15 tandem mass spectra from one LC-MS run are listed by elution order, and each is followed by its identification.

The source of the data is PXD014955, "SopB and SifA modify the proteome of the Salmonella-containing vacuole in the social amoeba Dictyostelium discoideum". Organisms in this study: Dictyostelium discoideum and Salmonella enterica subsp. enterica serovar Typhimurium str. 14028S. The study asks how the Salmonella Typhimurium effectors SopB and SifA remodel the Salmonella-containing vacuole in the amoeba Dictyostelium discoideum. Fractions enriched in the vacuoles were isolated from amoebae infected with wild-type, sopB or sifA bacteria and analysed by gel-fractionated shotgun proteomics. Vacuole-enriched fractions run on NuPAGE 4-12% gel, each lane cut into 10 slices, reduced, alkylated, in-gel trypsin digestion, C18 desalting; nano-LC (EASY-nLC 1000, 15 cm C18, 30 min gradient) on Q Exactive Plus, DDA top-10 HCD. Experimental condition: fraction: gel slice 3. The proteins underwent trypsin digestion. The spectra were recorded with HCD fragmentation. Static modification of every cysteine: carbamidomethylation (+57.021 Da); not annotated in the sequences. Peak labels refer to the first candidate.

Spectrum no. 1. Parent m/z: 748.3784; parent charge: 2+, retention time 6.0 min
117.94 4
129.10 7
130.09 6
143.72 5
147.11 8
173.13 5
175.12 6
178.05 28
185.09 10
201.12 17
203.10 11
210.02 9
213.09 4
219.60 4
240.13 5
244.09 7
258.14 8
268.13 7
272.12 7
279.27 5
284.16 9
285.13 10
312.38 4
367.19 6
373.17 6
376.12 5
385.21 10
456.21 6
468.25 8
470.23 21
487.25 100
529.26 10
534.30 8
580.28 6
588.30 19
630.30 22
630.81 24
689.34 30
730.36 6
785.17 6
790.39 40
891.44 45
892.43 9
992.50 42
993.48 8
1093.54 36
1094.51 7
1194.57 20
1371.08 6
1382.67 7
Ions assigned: y1-18 129.10; y1-17 130.09; y1 147.11; a2 173.13; int(TT-18) 185.09; b2 201.12; int(TT) 203.10; int(NE) 244.09; y2-18 258.14; b3-18 284.16; y3-17 373.17; b4-18 385.21; y4-17 470.23; y4 487.25; y5 588.30; y6 689.34; y7 790.39; y8 891.44; y9 992.50; y10 1093.54; y11 1194.57; y13 1382.67
Possible peptides:
1. LSTTTTTTTTPNEK - confident
Chemical formula: C61H106N16O27; Mass error: +0.6 ppm; Explained intensity: 66%; Backbone bonds with an ion: 11 of 13; From protein: Presporeless protein A (pslA, Q55FB8)

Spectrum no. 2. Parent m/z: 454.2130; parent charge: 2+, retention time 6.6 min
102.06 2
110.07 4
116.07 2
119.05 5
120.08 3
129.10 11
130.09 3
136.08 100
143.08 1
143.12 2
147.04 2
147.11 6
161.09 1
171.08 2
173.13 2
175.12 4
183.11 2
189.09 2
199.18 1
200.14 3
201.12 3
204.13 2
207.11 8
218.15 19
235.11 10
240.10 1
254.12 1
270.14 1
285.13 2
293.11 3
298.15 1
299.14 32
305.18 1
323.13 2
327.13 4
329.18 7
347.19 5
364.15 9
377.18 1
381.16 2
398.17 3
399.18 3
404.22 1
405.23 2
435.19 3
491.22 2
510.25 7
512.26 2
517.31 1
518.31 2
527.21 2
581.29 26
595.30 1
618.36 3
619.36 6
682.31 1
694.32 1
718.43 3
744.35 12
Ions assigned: imm(E) 102.06; y1-18 129.10; y1-17 130.09; imm(Y) 136.08; y1 147.11; y2-18 200.14; y2-17 201.12; int(YA-28) 207.11; y2 218.15; int(YA) 235.11; int(YE) 293.11; a2 299.14; b2 327.13; y3-18 329.18; y3 347.19; int(AYE) 364.15; b3 398.17; int(AYEA) 435.19; y4 510.25; int(YAYE) 527.21; y5 581.29; y6 744.35
Possible peptides:
1. YYAYEAK - confident
Chemical formula: C44H58N8O13; Mass error: -1.0 ppm; Explained intensity: 79%; Backbone bonds with an ion: 6 of 6; From protein: RING finger protein 17 (snd1, Q54WH0)

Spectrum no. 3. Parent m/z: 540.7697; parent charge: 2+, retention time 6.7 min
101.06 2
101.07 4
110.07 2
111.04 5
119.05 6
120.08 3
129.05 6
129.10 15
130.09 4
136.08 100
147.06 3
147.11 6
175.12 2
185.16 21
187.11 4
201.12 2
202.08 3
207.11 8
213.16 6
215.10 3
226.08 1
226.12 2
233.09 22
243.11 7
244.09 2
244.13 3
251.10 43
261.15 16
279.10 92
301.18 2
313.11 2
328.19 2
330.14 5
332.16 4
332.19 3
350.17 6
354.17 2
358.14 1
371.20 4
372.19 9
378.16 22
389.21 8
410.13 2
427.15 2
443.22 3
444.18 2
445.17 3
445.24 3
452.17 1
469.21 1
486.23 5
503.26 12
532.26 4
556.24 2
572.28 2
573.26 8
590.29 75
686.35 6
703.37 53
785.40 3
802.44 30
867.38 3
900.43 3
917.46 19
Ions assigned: imm(Q) 101.07; y1-18 129.10; y1-17 130.09; imm(Y) 136.08; y1 147.11; int(VI-28) 185.16; int(DV-28) 187.11; int(IS) 201.12; int(SN) 202.08; int(VI) 213.16; int(DV) 215.10; int(NQ) 243.11; y2-17 244.13; a2 251.10; y2 261.15; b2 279.10; int(DVI) 328.19; int(SNQ) 330.14; a3 350.17; y3-18 371.20; y3-17 372.19; b3 378.16; y3 389.21; int(ISNQ) 443.22; int(SNQN) 444.18; y4-17 486.23; y4 503.26; prec-17(2+) 532.26; y5-18 572.28; y5-17 573.26; y5 590.29; y6-17 686.35; y6 703.37; y7 802.44; y8-17 900.43; y8 917.46
Possible peptides:
1. YDVISNQNK - confident
Chemical formula: C46H73N13O17; Mass error: +0.1 ppm; Explained intensity: 86%; Backbone bonds with an ion: 8 of 8; From protein: Zipper-like domain-containing protein (zipA, Q54L07)

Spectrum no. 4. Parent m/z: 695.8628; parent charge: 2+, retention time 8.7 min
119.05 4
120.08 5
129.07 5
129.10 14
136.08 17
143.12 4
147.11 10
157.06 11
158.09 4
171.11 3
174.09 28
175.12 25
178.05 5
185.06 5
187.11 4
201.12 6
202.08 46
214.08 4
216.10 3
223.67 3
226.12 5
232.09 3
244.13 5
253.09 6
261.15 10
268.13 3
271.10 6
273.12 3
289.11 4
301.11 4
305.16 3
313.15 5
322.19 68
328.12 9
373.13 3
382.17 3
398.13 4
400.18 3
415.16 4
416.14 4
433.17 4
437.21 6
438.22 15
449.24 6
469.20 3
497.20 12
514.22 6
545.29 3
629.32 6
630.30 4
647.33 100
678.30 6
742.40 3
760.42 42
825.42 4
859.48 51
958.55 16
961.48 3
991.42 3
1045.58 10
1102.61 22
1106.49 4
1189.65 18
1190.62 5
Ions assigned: y1-18 129.10; y1 147.11; a2 174.09; b2-17 185.06; int(SV) 187.11; b2 202.08; int(SSG-18) 214.08; int(TN) 216.10; int(SSG) 232.09; y2-17 244.13; y2 261.15; b3-18 271.10; b3 289.11; b4-18 328.12; b5-18 415.16; b5-17 416.14; b5 433.17; y4 449.24; b6-18 514.22; y6-18 629.32; y6-17 630.30; y6 647.33; y7-18 742.40; y7 760.42; y8 859.48; y9 958.55; y10 1045.58; y11 1102.61; y12 1189.65
Possible peptides:
1. NSSGSVVLPTSTNK - confident
Chemical formula: C57H99N17O23; Mass error: +0.8 ppm; Explained intensity: 63%; Backbone bonds with an ion: 10 of 13; From protein: Uncharacterized protein (DDB_G0271816, Q75JC0)

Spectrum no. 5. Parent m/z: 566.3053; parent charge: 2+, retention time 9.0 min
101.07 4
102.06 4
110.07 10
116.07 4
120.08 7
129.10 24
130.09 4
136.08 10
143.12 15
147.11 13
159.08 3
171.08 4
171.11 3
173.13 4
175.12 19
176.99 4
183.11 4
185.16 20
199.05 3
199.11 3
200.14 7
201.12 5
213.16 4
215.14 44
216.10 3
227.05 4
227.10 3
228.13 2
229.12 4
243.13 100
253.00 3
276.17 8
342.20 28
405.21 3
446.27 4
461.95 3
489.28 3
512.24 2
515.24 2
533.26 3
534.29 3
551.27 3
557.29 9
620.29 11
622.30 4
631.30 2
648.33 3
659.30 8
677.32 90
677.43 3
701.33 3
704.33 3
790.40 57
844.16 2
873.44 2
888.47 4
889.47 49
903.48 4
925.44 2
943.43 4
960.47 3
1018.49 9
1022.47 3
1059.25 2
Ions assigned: imm(Q) 101.07; imm(E) 102.06; int(IG-28) 143.12; int(IG) 171.11; y1 175.12; int(VI-28) 185.16; int(EV-28) 201.12; int(VI) 213.16; a2 215.14; int(SQ) 216.10; int(EV) 229.12; b2 243.13; y2 276.17; b3 342.20; y3 405.21; y4 533.26; y5 620.29; y6-18 659.30; y6 677.32; y7 790.40; y8 889.47
Possible peptides:
1. LEVIGSQETR - confident
Chemical formula: C47H82N14O18; Mass error: +2.6 ppm; Explained intensity: 71%; Backbone bonds with an ion: 8 of 9; From protein: AP-2 complex subunit mu (apm2, P54672)

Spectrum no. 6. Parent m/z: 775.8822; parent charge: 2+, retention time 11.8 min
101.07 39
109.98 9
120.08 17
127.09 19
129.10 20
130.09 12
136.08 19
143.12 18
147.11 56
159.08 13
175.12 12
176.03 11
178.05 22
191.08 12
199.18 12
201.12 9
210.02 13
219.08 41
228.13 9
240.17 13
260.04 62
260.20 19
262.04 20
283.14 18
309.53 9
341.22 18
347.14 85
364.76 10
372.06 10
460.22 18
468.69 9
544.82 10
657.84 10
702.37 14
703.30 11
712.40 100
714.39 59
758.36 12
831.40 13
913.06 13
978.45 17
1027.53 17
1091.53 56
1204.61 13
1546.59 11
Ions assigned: imm(Q) 101.07; y1-18 129.10; y1-17 130.09; y1 147.11; a2 191.08; b2 219.08; b3-64 283.14; b3 347.14; b4 460.22; y11-18(2+) 657.84; y6 702.37; y7 831.40; y8 978.45; y9-64 1027.53; y9 1091.53; y10 1204.61
Possible peptides:
1. M(ox)AQILM(ox)EANQLEK - confident
Chemical formula: C64H111N17O23S2; Mass error: +1.2 ppm; Explained intensity: 44%; Backbone bonds with an ion: 7 of 12; From protein: PH domain-containing protein (DDB_G0268384, Q55FY1)

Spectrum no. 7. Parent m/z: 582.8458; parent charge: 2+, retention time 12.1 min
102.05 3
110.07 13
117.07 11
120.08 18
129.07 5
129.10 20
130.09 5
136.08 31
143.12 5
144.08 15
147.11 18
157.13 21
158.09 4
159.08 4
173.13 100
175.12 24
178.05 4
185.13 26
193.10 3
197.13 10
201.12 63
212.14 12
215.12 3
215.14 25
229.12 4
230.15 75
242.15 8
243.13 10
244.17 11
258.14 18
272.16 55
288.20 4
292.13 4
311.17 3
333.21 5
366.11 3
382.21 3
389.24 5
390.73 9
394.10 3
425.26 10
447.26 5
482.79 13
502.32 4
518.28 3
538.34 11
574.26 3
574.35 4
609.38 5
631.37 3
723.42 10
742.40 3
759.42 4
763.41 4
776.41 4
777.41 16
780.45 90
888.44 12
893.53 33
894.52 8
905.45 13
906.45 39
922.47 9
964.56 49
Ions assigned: imm(H) 110.07; int(IA-28) 157.13; y1-17 158.09; a2 173.13; y1 175.12; int(IA) 185.13; b2 201.12; int(AIG) 242.15; a3 244.17; b3 272.16; y2 288.20; y7-17(2+) 382.21; y7(2+) 390.73; y3 425.26; y8(2+) 447.26; y9(2+) 482.79; y4 538.34; y5 609.38; y6 723.42; y7 780.45; y8 893.53; y9 964.56
Possible peptides:
1. SIAIGNALHLR - confident
Chemical formula: C51H89N17O14; Mass error: -0.4 ppm; Explained intensity: 56%; Backbone bonds with an ion: 9 of 10; From protein: Nck-associated protein 1 homolog (napA, Q869Q3)

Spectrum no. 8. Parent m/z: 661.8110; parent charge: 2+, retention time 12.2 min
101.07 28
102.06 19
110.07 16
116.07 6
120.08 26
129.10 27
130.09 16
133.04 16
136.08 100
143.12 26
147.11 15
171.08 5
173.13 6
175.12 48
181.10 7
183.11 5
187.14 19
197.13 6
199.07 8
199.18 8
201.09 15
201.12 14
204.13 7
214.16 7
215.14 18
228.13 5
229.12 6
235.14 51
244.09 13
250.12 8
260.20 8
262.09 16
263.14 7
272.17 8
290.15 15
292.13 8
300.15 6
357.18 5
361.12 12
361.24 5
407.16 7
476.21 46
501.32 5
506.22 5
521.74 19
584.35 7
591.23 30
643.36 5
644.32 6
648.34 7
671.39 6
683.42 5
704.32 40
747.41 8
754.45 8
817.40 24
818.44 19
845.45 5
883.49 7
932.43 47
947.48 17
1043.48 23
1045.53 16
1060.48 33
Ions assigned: imm(Q) 101.07; imm(E) 102.06; imm(Y) 136.08; y1 175.12; int(DL-28) 201.12; int(DL) 229.12; a2 235.14; int(QD) 244.09; b2 263.14; y2 290.15; int(YQ) 292.13; int(QDL) 357.18; int(YQD) 407.16; y4 476.21; b4 506.22; y9-18(2+) 521.74; y5 591.23; y6 704.32; y7 817.40; y8 932.43; y9 1060.48
Possible peptides:
1. VYQDLLDGEDR - probable
Chemical formula: C56H87N15O22; Mass error: -5.7 ppm; Explained intensity: 55%; Backbone bonds with an ion: 8 of 10; From protein: Phospholipid/glycerol acyltransferase domain-containing protein (DDB_G0289081, Q54I12)

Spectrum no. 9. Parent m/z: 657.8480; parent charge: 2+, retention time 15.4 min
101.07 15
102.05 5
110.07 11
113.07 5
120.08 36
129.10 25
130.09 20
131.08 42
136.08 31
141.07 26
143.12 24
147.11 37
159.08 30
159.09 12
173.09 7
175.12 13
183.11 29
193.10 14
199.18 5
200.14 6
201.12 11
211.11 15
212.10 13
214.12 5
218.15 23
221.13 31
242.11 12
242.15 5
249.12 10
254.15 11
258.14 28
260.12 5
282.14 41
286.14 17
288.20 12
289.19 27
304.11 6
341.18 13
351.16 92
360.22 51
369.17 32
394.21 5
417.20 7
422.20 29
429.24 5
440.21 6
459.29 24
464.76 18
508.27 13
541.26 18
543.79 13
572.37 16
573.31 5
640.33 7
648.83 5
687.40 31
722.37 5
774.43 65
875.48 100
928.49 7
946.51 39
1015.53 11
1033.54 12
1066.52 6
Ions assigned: imm(Q) 101.07; y1-18 129.10; y1-17 130.09; int(AS-28) 131.08; int(AS-18) 141.07; y1 147.11; int(AS) 159.08; int(AT) 173.09; a2 183.11; b2-18 193.10; y2-18 200.14; y2-17 201.12; b2 211.11; int(AAA) 214.12; y2 218.15; int(SAT-18) 242.11; int(VAA) 242.15; a3 254.15; int(VAS) 258.14; int(SAT) 260.12; b3 282.14; y3 289.19; int(TSD) 304.11; a4 341.18; b4-18 351.16; y4 360.22; b4 369.17; b5-18 422.20; y9-18(2+) 429.24; b5 440.21; y5 459.29; y10-18(2+) 464.76; y11-18(2+) 508.27; b6 541.26; y12-18(2+) 543.79; y6 572.37; y7 687.40; y8 774.43; y9 875.48; y10 946.51; y11-18 1015.53; y11 1033.54
Possible peptides:
1. (pyro)-QVASATSDLVAAAK - confident
Chemical formula: C56H95N15O21; Mass error: -0.9 ppm; Explained intensity: 79%; Backbone bonds with an ion: 12 of 13; From protein: Talin-A (talA, P0CE95)

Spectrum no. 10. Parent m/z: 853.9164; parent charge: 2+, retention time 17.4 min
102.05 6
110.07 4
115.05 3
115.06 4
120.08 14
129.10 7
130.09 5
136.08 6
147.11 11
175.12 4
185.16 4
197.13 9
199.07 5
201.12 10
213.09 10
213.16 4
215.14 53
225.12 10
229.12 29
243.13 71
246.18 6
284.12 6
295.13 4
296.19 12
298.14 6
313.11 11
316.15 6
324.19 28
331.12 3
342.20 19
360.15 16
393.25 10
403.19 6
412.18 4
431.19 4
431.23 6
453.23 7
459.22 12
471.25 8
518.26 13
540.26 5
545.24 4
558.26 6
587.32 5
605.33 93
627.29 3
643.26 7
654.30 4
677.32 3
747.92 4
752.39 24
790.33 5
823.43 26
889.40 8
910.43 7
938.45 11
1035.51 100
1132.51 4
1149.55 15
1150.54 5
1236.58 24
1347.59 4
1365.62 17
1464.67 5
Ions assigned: a1 102.05; imm(F) 120.08; y1-18 129.10; y1-17 130.09; y1 147.11; int(LV-28) 185.16; int(VE-28) 201.12; int(PD) 213.09; int(LV) 213.16; a2 215.14; b2-18 225.12; int(VE) 229.12; b2 243.13; y2 246.18; int(PDA) 284.12; int(VES-18) 298.14; int(ESN-18) 313.11; int(VES) 316.15; b3-18 324.19; int(ESN) 331.12; b3 342.20; int(FPD) 360.15; y3 393.25; int(PDAF) 431.19; b4-18 453.23; int(PDFV) 459.22; b4 471.25; y9(2+) 518.26; b5-18 540.26; y5-18 587.32; y5 605.33; b6-18 654.30; y6 752.39; y7 823.43; y8 938.45; y9 1035.51; y10 1149.55; y11 1236.58; y12 1365.62
Possible peptides:
1. ELVESNPDAFPDFVK - confident
Chemical formula: C78H115N17O26; Mass error: -1.0 ppm; Explained intensity: 85%; Backbone bonds with an ion: 12 of 14; From protein: Uncharacterized protein DDB_G0279527 (DDB_G0279527, Q54WN8)

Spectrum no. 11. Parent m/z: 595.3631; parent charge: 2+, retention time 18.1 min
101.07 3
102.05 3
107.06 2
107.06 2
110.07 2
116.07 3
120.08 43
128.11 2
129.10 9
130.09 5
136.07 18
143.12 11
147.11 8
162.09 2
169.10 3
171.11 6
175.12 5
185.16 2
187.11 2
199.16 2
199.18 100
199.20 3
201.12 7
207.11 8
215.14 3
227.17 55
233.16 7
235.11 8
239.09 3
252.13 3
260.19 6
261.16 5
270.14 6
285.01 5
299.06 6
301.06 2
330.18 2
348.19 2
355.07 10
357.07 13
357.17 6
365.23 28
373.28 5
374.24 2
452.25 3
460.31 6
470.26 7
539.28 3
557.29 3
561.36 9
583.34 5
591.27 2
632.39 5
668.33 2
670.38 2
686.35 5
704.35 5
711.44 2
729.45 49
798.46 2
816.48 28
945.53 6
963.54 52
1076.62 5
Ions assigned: imm(F) 120.08; y1-18 129.10; y1-17 130.09; y1 147.11; int(PA) 169.10; a2 199.18; int(SL) 201.12; int(FS-28) 207.11; b2 227.17; int(LF-28) 233.16; int(FS) 235.11; int(PAT-18) 252.13; y2 260.19; int(LF) 261.16; int(PAT) 270.14; int(SPAT) 357.17; y7(2+) 365.23; y3 373.28; b3 374.24; y4 460.31; int(PATSL) 470.26; y5 561.36; int(PATSLL) 583.34; y6 632.39; y7-18 711.44; y7 729.45; y8-18 798.46; y8 816.48; y9-18 945.53; y9 963.54
Possible peptides:
1. LLFSPATSLLK - confident
Chemical formula: C57H96N12O15; Mass error: -0.1 ppm; Explained intensity: 77%; Backbone bonds with an ion: 9 of 10; From protein: Rho GTPase-activating protein gacW (gacW, Q54G18)

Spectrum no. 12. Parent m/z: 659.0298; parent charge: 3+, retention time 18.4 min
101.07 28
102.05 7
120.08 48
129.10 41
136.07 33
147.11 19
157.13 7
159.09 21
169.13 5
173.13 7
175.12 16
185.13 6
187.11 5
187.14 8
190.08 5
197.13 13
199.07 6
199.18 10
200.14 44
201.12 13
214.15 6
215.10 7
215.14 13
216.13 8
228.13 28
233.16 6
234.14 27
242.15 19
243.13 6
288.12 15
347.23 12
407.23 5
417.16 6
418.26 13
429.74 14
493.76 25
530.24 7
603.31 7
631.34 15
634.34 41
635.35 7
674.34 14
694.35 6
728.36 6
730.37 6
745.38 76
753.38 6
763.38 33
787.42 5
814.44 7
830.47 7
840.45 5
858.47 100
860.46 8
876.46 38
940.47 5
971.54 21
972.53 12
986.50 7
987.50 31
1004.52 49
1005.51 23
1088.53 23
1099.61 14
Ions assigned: imm(Q) 101.07; imm(E) 102.05; y1-18 129.10; imm(Y) 136.07; y1 147.11; int(AI-28) 157.13; int(AI) 185.13; int(LN-28) 200.14; y4-17(2+) 201.12; int(IQ-28) 214.15; int(LE-28) 215.14; y2-18 216.13; int(LN) 228.13; y2 234.14; int(IQ) 242.15; int(LE) 243.13; int(SEA) 288.12; y3 347.23; int(ESEA) 417.16; y4 418.26; b7(2+) 429.74; y9-18(2+) 493.76; b5 631.34; y6 634.34; b6-17 728.36; int(PEYLNL) 730.37; b6 745.38; y7 763.38; b7-18 840.45; b7 858.47; y8 876.46; b8 971.54; y9-18 986.50; y9-17 987.50; y9 1004.52; b9 1099.61
Possible peptides:
1. KPEYLNLIQLESEAISK - confident
Chemical formula: C89H147N21O29; Mass error: +0.1 ppm; Explained intensity: 74%; Backbone bonds with an ion: 11 of 16; From protein: RING finger protein 17 (snd1, Q54WH0)

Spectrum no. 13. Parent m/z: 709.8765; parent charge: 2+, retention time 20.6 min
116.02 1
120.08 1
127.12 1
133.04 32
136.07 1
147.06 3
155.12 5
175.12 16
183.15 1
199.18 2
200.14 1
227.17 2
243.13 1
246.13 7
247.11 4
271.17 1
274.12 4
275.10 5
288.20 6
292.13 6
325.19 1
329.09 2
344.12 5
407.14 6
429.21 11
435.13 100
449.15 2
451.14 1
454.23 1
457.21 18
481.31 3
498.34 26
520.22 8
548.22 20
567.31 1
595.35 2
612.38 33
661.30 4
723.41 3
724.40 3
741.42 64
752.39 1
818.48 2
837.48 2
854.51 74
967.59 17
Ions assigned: imm(C(cam)) 133.04; imm(Y) 136.07; y1 175.12; int(II-28) 199.18; int(II) 227.17; int(IE) 243.13; y2-17 271.17; b2-18 274.12; b2-17 275.10; y2 288.20; b2 292.13; int(NPI) 325.19; b3-17 435.13; int(IENP) 454.23; y4-17 481.31; y4 498.34; b4-17 548.22; y5-17 595.35; y5 612.38; b5-17 661.30; y6-18 723.41; y6-17 724.40; y6 741.42; y7-17 837.48; y7 854.51; y8 967.59
Possible peptides:
1. QYCIIENPIIR - confident
Chemical formula: C63H103N17O18S; Mass error: -0.2 ppm; Explained intensity: 84%; Backbone bonds with an ion: 8 of 10; From protein: Major vault protein beta (mvpB, P54659)

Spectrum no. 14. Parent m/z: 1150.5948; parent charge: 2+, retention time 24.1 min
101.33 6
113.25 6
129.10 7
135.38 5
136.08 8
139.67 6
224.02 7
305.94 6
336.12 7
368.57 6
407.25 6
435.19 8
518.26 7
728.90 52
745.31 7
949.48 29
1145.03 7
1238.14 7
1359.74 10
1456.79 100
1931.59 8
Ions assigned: imm(Y) 136.08; b3 336.12; b4 435.19; y13(2+) 728.90; y8 949.48; y12 1359.74; y13 1456.79
Possible peptides:
1. YDGVVFYPPSLLPGYCAIIR - probable
Chemical formula: C110H162N24O28S; Mass error: +1.7 ppm; Explained intensity: 70%; Backbone bonds with an ion: 5 of 19; From protein: Conditioned medium factor receptor 1 (cmfB, Q9U641)

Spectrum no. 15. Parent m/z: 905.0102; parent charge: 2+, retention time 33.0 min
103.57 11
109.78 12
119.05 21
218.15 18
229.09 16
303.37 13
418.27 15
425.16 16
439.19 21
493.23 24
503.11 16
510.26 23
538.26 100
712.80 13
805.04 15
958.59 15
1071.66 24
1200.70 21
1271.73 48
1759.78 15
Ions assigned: y2 218.15; int(NN) 229.09; y4 418.27; b4 439.19; a5 510.26; b5 538.26; y9 958.59; y10 1071.66; y11 1200.70
Possible peptides:
1. (pyro)-QVNNVAELINTVLSIAK - probable
Chemical formula: C80H137N21O26; Mass error: +0.8 ppm; Explained intensity: 55%; Backbone bonds with an ion: 7 of 16; From protein: Reticulon-like protein (rtnlc, Q54CA6)